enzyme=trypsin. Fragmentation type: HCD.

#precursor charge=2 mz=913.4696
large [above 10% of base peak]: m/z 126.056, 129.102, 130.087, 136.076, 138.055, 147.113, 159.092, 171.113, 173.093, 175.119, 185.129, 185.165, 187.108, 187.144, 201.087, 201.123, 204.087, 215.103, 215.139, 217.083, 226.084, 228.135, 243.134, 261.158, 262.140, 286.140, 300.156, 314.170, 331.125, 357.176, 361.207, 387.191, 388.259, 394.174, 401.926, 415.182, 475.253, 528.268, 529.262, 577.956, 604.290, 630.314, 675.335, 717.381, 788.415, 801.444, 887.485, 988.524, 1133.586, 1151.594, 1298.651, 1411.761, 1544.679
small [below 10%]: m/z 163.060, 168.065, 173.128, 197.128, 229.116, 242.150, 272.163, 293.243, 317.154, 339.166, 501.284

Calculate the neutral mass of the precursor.
Taking the proton mass 1.00728 off the m/z and then multiplying by 2 gives 1824.925 Da.

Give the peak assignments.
{"147.113": "y1 +K", "262.140": "y2 +D", "361.207": "y3 +V", "475.253": "y4 +N", "604.290": "y5 +E", "717.381": "y6 +L", "788.415": "y7 +A", "887.485": "y8 +V", "988.524": "y9 +T", "1151.594": "y10 +Y", "1298.651": "y11 +F", "1411.761": "y12 +L", "215.103": "b2 +DV", "286.140": "b3 +A", "415.182": "b4 +E", "528.268": "b5 +L", "675.335": "b6 +F", "129.102": "y1-H2O", "130.087": "y1-NH3", "1133.586": "y10-H2O", "187.108": "a2", "387.191": "a4", "171.113": "internal VA", "173.093": "internal AE-CO", "173.128": "internal TV-CO", "185.129": "internal AL", "201.087": "internal AE", "201.123": "internal TV", "215.139": "internal EL-CO", "243.134": "internal EL", "261.158": "internal LF", "272.163": "internal TVA", "300.156": "internal VAE", "314.170": "internal AEL", "339.166": "internal LEN-H2O", "357.176": "internal LEN", "136.076": "Y immonium"}

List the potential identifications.
DVAELFYTVALENVDK (99%)

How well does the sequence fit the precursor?
The error is +5.5 ppm, given a calculated m/z of 913.4645.

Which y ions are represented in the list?
y1, y2, y3, y4, y5, y6, y7, y8, y9, y10, y11 and y12.